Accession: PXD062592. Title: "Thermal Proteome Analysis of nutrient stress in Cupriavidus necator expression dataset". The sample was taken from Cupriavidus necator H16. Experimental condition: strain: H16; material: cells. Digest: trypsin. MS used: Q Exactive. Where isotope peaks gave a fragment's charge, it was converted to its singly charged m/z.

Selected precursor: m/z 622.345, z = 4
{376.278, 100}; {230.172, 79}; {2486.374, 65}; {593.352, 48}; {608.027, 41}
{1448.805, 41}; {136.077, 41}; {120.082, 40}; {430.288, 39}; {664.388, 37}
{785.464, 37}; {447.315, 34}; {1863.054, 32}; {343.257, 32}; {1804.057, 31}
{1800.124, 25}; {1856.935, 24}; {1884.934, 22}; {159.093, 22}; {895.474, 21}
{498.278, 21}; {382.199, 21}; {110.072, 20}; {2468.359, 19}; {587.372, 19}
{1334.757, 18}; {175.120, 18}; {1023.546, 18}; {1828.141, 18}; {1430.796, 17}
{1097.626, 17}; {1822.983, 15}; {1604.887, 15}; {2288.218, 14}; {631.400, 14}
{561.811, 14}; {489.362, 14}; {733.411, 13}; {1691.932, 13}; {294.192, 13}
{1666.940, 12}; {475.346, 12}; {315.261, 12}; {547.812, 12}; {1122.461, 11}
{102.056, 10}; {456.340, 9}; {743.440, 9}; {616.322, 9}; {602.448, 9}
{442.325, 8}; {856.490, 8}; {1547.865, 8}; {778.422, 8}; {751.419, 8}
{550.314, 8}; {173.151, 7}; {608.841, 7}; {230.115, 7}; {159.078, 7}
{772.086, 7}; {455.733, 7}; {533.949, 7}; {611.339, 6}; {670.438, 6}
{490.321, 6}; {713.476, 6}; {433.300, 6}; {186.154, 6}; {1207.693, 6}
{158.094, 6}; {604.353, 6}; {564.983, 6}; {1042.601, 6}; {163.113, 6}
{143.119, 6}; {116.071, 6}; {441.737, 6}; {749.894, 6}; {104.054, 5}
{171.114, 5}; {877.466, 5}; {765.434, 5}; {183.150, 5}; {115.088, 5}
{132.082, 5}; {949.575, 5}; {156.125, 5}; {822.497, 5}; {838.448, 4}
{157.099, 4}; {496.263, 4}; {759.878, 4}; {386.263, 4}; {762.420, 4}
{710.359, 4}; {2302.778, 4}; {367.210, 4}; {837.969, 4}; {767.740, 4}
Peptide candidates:
#1 (+229.16)-LSYASSGVGTPLNLAGELIK(+229.16), carrying a calcium ion in place of two protons (+37.947 Da) at an undetermined site, 0.90
Protein: Probable extra-cytoplasmic solute receptor (H16_A0091, Q0KFH8)
Location: 152-171
Precursor neutral mass: 2485.351 Da
Labelled peaks:
376.28  y1+
489.36  y2+
602.45  y3+
1334.76  y10+
1822.98  y16+
343.26  b1+
430.29  b2+
593.35  b3+
664.39  b4+
751.42  b5+
838.45  b6+
895.47  b7+
1884.93  b17+
733.41  b5-H2O+
877.47  b7-H2O+
315.26  a1+
1856.94  a17+
2486.37  precursor+
136.08  immonium Y
230.17  cleaved tag